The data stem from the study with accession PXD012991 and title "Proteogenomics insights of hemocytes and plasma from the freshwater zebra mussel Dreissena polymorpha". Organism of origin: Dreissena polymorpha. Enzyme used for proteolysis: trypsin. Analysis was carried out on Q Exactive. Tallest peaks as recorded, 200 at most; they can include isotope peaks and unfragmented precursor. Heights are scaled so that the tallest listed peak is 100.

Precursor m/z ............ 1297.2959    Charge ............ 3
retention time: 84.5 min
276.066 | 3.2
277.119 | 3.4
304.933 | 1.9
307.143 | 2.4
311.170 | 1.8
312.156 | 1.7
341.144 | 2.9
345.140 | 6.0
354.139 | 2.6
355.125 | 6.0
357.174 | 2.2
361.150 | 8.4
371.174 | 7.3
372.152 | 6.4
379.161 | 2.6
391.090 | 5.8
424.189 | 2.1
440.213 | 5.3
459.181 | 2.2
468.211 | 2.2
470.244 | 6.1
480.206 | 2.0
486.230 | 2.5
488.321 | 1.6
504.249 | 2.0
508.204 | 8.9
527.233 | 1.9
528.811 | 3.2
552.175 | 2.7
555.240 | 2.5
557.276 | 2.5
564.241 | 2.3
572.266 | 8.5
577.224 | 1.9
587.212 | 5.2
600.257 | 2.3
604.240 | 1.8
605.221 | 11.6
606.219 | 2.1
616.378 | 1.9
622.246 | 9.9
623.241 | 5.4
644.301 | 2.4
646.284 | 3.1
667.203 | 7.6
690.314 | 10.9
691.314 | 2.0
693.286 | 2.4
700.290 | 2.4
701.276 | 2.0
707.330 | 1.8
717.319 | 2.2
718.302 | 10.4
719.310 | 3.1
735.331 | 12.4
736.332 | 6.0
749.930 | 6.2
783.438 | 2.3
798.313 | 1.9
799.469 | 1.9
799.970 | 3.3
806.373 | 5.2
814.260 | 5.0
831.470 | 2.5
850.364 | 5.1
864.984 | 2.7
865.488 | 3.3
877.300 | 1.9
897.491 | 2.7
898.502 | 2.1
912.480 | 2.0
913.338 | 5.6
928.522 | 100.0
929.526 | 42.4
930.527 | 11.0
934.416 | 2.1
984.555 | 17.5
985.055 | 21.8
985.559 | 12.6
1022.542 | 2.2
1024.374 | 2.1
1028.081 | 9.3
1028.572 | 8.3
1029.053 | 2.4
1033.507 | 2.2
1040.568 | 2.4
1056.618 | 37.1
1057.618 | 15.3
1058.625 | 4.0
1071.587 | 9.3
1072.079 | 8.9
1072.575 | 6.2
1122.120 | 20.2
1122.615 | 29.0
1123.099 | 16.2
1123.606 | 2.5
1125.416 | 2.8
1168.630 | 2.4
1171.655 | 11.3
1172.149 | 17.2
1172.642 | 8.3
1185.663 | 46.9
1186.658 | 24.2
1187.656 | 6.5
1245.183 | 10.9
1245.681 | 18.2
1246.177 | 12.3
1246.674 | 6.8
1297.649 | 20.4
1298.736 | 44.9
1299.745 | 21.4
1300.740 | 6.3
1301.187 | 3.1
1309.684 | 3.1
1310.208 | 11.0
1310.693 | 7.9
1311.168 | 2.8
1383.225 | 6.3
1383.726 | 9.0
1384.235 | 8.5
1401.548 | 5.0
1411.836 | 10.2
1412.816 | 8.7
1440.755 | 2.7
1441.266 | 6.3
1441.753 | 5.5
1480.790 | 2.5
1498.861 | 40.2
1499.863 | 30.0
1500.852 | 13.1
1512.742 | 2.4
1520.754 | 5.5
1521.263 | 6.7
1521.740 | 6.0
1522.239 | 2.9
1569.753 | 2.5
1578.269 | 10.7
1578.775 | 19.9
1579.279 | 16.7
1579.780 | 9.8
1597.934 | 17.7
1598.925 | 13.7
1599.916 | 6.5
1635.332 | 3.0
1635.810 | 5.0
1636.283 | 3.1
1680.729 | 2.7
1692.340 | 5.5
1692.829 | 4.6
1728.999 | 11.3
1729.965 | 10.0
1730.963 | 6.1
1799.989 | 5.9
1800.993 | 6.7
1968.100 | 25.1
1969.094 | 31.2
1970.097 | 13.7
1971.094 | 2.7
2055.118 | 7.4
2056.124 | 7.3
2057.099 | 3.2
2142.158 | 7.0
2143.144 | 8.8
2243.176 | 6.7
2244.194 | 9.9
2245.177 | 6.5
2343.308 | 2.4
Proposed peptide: YSQENIDC[Carbamidomethyl]DFEFVTSSPAAMVSLIEKPSQQTLVR
Conf.: secure
Molecular formula: C169H265N43O58S2 | Matched intensity: 73% | Backbone bonds with an ion: 25 of 33 | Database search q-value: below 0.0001 | From protein: Myosin motor domain-containing protein (DPMN_000729, A0A9D4MHX9) | Observed mass: 3888.866 Da | Residues the ladder does not order: Y1-Q3, P17-A18, S28-Q29, T31-R34
Peak identities:
488.321 y4
616.378 y5
831.470 y7
928.522 y8
1056.618 y9
528.811 y9(2+)
1185.663 y10
1411.836 y12
1498.861 y13
749.930 y13(2+)
1597.934 y14
799.469 y14(2+)
1728.999 y15
864.984 y15(2+)
1799.989 y16
1968.100 y18
984.555 y18(2+)
2055.118 y19
1028.081 y19(2+)
2142.158 y20
1071.587 y20(2+)
2243.176 y21
1122.120 y21(2+)
1171.655 y22(2+)
1245.183 y23(2+)
1309.684 y24(2+)
1383.225 y25(2+)
1440.755 y26(2+)
1520.754 y27(2+)
1578.269 y28(2+)
379.161 b3
508.204 b4
622.246 b5
735.331 b6
850.364 b7
1125.416 b9
1401.548 b11
1168.630 y10-17
1301.187 y24-17(2+)
1569.753 y28-17(2+)
361.150 b3-18
604.240 b5-18
605.221 b5-17
717.319 b6-18
718.302 b6-17
480.206 a4
276.066 internal DC[Carbamidomethyl]
277.119 internal FE
345.140 internal SQE
354.139 internal QEN-18
357.174 internal ENI
371.174 internal PAAM
372.152 internal QEN
391.090 internal DC[Carbamidomethyl]D
424.189 internal FEF
459.181 internal SQEN
470.244 internal PAAMV
552.175 internal C[Carbamidomethyl]DFE
557.276 internal PAAMVS
606.219 b5-17 13C
719.310 b6-17 13C
736.332 b6 13C
799.970 y14(2+) 13C
865.488 y15(2+) 13C
929.526 y8 13C
930.527 y8 13C2
985.055 y18(2+) 13C
985.559 y18(2+) 13C2
1057.618 y9 13C
1058.625 y9 13C2
1122.615 y21(2+) 13C
1172.149 y22(2+) 13C
1172.642 y22(2+) 13C2
1186.658 y10 13C
1187.656 y10 13C2
1245.681 y23(2+) 13C
1246.177 y23(2+) 13C2
1246.674 y23(2+) 13C3
1383.726 y25(2+) 13C
1384.235 y25(2+) 13C2
1441.266 y26(2+) 13C
1499.863 y13 13C
1521.263 y27(2+) 13C
1578.775 y28(2+) 13C
1579.279 y28(2+) 13C2
1579.780 y28(2+) 13C3
1598.925 y14 13C
1599.916 y14 13C2
1800.993 y16 13C
1969.094 y18 13C
1970.097 y18 13C2
1971.094 y18 13C3
2056.124 y19 13C
2143.144 y20 13C
2244.194 y21 13C